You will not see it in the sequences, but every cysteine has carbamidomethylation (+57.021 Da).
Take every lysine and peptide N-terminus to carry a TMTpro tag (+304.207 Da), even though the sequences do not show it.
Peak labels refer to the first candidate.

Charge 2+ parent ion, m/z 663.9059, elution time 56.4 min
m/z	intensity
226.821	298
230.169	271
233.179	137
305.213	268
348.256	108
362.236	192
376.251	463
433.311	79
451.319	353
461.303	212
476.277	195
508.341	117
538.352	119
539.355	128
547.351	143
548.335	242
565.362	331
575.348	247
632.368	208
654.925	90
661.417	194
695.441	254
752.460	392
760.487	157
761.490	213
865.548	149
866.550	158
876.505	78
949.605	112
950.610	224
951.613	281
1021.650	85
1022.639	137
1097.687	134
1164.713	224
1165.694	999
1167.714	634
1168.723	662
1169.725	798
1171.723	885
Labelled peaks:
y1+ +K: 451.32
y3+ +PF: 695.44
y4+ +G: 752.46
b1+ +G: 362.24
b2+ +N: 476.28
b3+ +V: 575.35
b4+ +G: 632.37
y1-H2O+: 433.31
a3+: 547.35
tag ion: 305.21
Best match: GNVGPFK, 98%
PTMs: only the fixed ones; Chemical formula: C49[13C]14H101N11[15N]4O15; Monoisotopic mass: 1325.7953 Da; Explained intensity: 21%; Measured neutral mass: 1325.797 Da; Order not fixed by the main ion series: P5-F6

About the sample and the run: Peptides were produced with trypsin as the protease. MS instrument: Orbitrap Fusion Lumos.